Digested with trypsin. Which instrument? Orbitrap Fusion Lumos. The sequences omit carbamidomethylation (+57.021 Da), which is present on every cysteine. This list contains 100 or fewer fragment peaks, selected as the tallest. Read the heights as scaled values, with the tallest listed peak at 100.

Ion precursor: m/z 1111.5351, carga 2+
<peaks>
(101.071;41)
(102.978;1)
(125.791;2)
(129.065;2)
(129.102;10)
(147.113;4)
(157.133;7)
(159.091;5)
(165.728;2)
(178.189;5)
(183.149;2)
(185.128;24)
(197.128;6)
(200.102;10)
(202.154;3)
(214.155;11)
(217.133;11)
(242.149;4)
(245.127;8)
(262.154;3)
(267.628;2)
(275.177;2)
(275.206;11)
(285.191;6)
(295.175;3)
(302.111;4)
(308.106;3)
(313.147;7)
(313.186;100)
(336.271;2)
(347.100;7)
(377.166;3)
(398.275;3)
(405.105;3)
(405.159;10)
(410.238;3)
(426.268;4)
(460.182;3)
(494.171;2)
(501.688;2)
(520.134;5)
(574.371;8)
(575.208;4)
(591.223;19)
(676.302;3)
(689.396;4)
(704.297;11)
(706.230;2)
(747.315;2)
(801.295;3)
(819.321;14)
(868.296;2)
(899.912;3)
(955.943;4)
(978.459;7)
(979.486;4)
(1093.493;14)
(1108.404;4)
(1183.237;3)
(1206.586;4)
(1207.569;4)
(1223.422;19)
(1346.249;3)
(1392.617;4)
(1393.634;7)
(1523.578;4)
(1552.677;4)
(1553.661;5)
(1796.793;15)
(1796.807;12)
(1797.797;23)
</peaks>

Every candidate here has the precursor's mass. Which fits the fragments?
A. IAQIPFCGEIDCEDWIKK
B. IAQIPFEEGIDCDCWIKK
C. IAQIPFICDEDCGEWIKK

Candidate A. Matched b and y ions: 12 for A, 8 for B and 8 for C.

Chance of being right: 99%
Assignments:
imm Q	101.071
y1-H2O	129.102
y1	147.113
a2	157.133
imm W	159.091
b2	185.128
y2	275.206
a3	285.191
b3-H2O	295.175
b3	313.186
internal CGE	347.100
a4	398.275
internal DCE	405.105
internal PFC	405.159
internal AQIP	410.238
b4	426.268
internal CGEI	460.182
internal FCGE	494.171
internal DCED	520.134
y4	574.371
internal PFCGE	591.223
y5	689.396
y7	978.459
y8	1093.493
y9	1206.586
y12	1552.677
y14	1796.793
y14 isotope	1797.797